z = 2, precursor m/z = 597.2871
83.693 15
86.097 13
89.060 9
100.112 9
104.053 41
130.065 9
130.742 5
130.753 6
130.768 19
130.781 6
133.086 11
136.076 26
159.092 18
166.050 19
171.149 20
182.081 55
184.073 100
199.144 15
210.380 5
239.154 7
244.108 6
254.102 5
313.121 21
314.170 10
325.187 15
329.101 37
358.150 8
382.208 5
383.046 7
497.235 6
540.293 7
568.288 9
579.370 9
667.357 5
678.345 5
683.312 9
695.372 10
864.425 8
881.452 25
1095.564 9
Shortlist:
  VVDPLNGWMY [99%]
Molecular formula: C56H80N12O15S
Mass error: +0.8 ppm
Intensity explained: 50%
Cleavages seen: 5 of 9
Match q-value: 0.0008
Taxon: Homo sapiens
Precursor neutral mass: 1192.560 Da
Peak identities:
83.693 15 ?
86.097 13 L/I immonium
89.060 9 ?
100.112 9 ?
104.053 41 M immonium
130.065 9 ?
130.742 5 ?
130.753 6 ?
130.768 19 ?
130.781 6 ?
133.086 11 ?
136.076 26 Y immonium
159.092 18 W immonium
166.050 19 ?
171.149 20 a2
182.081 55 y1
184.073 100 ?
199.144 15 b2
210.380 5 ?
239.154 7 ?
244.108 6 internal GW
254.102 5 ?
313.121 21 y2
314.170 10 b3
325.187 15 internal PLN
329.101 37 ?
358.150 8 internal NGW
382.208 5 internal PLNG
383.046 7 ?
497.235 6 ?
540.293 7 ?
568.288 9 internal PLNGW
579.370 9 ?
667.357 5 ?
678.345 5 b7-NH3
683.312 9 ?
695.372 10 b7
864.425 8 b8-NH3
881.452 25 b8
1095.564 9 ?

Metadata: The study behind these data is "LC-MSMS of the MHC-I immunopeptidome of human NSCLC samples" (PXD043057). The biological source of the sample is Homo sapiens. The sample: material: lung tumor tissue; clinical group: non-small cell lung carcinoma; extract: MHC class I immunoprecipitation (W6/32), eluted peptides. There was no protease digestion in this experiment. Instrument | orbitrap.